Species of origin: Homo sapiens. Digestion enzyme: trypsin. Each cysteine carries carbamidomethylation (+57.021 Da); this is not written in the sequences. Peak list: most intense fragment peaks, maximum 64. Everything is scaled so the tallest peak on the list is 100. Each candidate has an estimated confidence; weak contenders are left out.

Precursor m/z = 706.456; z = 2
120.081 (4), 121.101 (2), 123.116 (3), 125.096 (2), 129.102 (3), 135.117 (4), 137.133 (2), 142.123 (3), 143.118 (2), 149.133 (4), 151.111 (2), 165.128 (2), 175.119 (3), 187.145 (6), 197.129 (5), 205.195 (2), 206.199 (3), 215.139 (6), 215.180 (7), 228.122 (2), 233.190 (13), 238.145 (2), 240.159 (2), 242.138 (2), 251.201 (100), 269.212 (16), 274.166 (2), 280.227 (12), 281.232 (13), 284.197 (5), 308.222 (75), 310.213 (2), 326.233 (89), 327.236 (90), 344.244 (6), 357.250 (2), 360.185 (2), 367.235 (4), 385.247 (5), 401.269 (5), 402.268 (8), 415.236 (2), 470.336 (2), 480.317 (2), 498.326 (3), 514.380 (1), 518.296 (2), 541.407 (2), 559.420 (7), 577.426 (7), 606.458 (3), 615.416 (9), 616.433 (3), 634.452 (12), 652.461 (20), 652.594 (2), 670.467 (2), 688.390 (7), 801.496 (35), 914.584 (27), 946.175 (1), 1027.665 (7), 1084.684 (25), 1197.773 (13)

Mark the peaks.
175.12 (y(1) +R); 514.38 (y(4) +IIL); 615.42 (y(5) +T); 801.50 (y(6) +W); 914.58 (y(7) +I); 1027.67 (y(8) +L); 1084.68 (y(9) +G); 1197.77 (y(10) +L); 215.14 (b(2) +LT); 385.25 (b(4) +LG); 498.33 (b(5) +L); 197.13 (b(2)-18); 310.21 (b(3)-18); 367.24 (b(4)-18); 480.32 (b(5)-18); 187.15 (a(2)); 357.25 (a(4)); 470.34 (a(5)); 284.20 (int LGL)

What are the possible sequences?
#1 LTLGLIWTIILR, firm

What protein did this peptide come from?
Spectrin beta chain, non-erythrocytic 1 (SPTBN1, Q01082), residues 145 to 156.

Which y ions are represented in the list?
y1, y4, y5, y6, y7, y8, y9 and y10.

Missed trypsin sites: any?
No, none.